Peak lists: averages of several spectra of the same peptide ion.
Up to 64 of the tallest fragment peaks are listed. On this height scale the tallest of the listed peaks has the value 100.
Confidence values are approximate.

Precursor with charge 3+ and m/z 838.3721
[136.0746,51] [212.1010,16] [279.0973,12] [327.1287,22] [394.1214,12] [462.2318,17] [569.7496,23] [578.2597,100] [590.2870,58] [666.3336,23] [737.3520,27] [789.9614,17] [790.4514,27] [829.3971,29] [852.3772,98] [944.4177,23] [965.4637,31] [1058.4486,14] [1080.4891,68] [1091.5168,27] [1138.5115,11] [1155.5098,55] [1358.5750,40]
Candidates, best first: {"[iTRAQ4plex]-STEQFDIDYDPNDYNNM[Oxidation]K[iTRAQ4plex]": "firm, 99%"}
Elemental formula: C102[13C]6H157N25[15N]2O40S
Calculated monoisotopic mass: 2512.0944 Da
Explained intensity: 93%
Bond coverage: 11 of 17
Order taken from the database: S1-E3, Y9-D10, N15-K18
Marked peaks:
[136.0746,51](Y immonium) [212.1010,16](internal PN) [279.0973,12](internal DY) [327.1287,22](internal DPN) [394.1214,12](internal DYD) [462.2318,17](b3) [569.7496,23](y8-NH3++) [578.2597,100](y8++) [590.2870,58](b4) [666.3336,23](y4) [737.3520,27](b5) [789.9614,17](unassigned) [790.4514,27](unassigned) [829.3971,29](y5) [852.3772,98](b6) [944.4177,23](y6) [965.4637,31](b7) [1058.4486,14](y7) [1080.4891,68](b8) [1091.5168,27](y8-CH4SO) [1138.5115,11](unassigned) [1155.5098,55](y8) [1358.5750,40](b10)

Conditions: The sample was sourced from Plasmodium falciparum. Fragmentation by HCD.